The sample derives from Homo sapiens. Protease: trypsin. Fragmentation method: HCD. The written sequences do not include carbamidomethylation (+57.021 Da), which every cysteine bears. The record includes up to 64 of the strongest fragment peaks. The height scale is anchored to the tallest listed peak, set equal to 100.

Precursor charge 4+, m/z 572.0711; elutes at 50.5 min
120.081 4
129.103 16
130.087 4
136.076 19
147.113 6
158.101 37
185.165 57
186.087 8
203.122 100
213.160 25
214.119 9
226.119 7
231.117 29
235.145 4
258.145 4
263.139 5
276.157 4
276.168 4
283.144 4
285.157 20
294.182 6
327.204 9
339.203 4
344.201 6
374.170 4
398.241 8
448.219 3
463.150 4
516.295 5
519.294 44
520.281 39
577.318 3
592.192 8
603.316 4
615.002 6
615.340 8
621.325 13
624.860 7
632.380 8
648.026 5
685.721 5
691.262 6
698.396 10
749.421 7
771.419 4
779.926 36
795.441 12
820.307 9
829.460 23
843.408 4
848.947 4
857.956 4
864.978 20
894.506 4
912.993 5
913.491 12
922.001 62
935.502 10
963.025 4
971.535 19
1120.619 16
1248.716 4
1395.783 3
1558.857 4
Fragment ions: 147.113 (y1+); 276.157 (y2+); 520.281 (y4+); 621.325 (y5+); 749.421 (y6+); 935.502 (y7+); 1120.619 (y9+); 1248.716 (y10+); 624.860 (y10++); 1395.783 (y11+); 698.396 (y11++); 1558.857 (y12+); 779.926 (y12++); 829.460 (y13++); 864.978 (y14++); 922.001 (y15++); 615.002 (y15+++); 971.535 (y16++); 648.026 (y16+++); 685.721 (y17+++); 231.117 (b2+); 344.201 (b3+); 129.103 (y1-H2O+); 130.087 (y1-NH3+); 258.145 (y2-H2O+); 603.316 (y5-H2O+); 771.419 (y12-NH3++); 912.993 (y15-H2O++); 913.491 (y15-NH3++); 963.025 (y16-NH3++); 203.122 (a2+); 185.165 (int(VL-CO)); 186.087 (int(NA)); 213.160 (int(VL)); 214.119 (int(VN)); 235.145 (int(VY-CO)); 263.139 (int(VY)); 285.157 (int(VNA)); 327.204 (int(LVN)); 374.170 (int(PFE)); 398.241 (int(LVNA)); 448.219 (int(NAVY)); 120.081 (immonium F); 136.076 (immonium Y); 615.340 (y15+++ isotope)
Possible identities:
1. MVLVNAVYFKGKWKTPFEK | 99%
PTMs: none
Precursor mass error: +4.8 ppm
Neutral mass: 2284.255 Da
Stretches of unproven order: M1-V2, G11-K12, P16-F17
Apparently also in the isolation window: M[Oxidation]AEDEVEVYIPQFK, charge 3, m/z 571.94; its peaks: 294.182 (y2+); 463.150 (b4+); 519.294 (y4+); 592.192 (b5+); 632.380 (y5+); 691.262 (b6+); 795.441 (y6+); 820.307 (b7+); 894.506 (y7+)